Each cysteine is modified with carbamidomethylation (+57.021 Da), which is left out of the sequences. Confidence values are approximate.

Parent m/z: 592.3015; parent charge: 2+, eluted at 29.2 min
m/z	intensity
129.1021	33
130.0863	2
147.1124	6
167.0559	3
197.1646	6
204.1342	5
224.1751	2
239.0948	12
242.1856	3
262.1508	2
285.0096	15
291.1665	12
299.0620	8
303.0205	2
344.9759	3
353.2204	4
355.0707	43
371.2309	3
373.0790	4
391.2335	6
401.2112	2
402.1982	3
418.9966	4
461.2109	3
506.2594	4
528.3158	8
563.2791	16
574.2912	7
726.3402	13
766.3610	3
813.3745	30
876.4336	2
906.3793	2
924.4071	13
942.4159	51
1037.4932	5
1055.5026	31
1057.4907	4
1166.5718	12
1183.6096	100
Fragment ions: 147.1124: y1 | 204.1342: y2 | 291.1665: y3 | 506.2594: y5 | 563.2791: y6 | 726.3402: y7 | 813.3745: y8 | 942.4159: y9 | 1055.5026: y10 | 242.1856: b2 | 371.2309: b3 | 1037.4932: b10 | 129.1021: y1-H2O | 130.0863: y1-NH3 | 401.2112: y4-H2O | 402.1982: y4-NH3 | 924.4071: y9-H2O | 224.1751: b2-H2O | 353.2204: b3-H2O
Proposed peptides:
- KLESYGSQSGK, probability 0.50
- KIESYGSQSGK, probability 0.50
Mass alone cannot separate the I and L versions.
Observed mass: 1182.588 Da

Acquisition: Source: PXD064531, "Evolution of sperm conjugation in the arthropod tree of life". Sample details: organism: Lepyronia quadrangularis; material: spermatostyles (pooled from several males); extract: SDS-PAGE gel slice, in-gel tryptic digest; fraction: gel slice 4. The sample was digested using trypsin. Instrument: Orbitrap Fusion Lumos.